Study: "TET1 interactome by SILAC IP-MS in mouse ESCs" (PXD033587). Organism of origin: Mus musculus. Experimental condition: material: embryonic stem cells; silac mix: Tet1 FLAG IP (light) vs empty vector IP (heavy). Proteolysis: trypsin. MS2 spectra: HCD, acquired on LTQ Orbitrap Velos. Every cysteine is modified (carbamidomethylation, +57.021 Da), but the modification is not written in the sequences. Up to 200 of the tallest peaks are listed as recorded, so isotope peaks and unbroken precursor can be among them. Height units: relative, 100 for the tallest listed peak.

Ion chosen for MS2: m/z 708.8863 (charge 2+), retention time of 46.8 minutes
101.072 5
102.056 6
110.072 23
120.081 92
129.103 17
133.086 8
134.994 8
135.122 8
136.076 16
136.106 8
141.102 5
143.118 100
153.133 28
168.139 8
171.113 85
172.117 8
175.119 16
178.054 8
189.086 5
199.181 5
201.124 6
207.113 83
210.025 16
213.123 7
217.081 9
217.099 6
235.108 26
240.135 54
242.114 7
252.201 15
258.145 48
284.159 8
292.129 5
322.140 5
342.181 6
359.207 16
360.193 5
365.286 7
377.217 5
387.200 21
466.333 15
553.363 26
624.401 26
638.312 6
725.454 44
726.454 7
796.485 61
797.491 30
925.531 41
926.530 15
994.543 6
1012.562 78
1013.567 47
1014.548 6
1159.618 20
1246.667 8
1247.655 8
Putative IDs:
#1 GLSFSEATASTLVK[+6.0201] [very high, 99%]
PTMs: a heavy SILAC label on K14
Formula: C56[13C]6H103N15O22
Calculated monoisotopic mass: 1415.7603 Da
Precursor error: -1.6 ppm
Matched intensity: 83%
Cleavages seen: 12 of 13
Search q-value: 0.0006
Taxon: Mus musculus
Order not shown by the fragments: G1-L2
Fragment assignments: y1 153.133 | y2 252.201 | y3 365.286 | y4 466.333 | y5 553.363 | y6 624.401 | y7 725.454 | y8 796.485 | y9 925.531 | y10 1012.562 | y11 1159.618 | y12 1246.667 | b2 171.113 | b3 258.145 | y1-H2O 135.122 | y1-NH3 136.106 | y10-H2O 994.543 | b3-H2O 240.135 | b4-H2O 387.200 | a2 143.118 | int(ST) 189.086 | int(LS) 201.124 | int(SF-CO) 207.113 | int(SE) 217.081 | int(SF-H2O) 217.099 | int(SF) 235.108 | int(SFS) 322.140 | imm(E) 102.056 | imm(F) 120.081 | b2 isotope 172.117 | y7 isotope 726.454 | y8 isotope 797.491 | y9 isotope 926.530 | y10 isotope 1013.567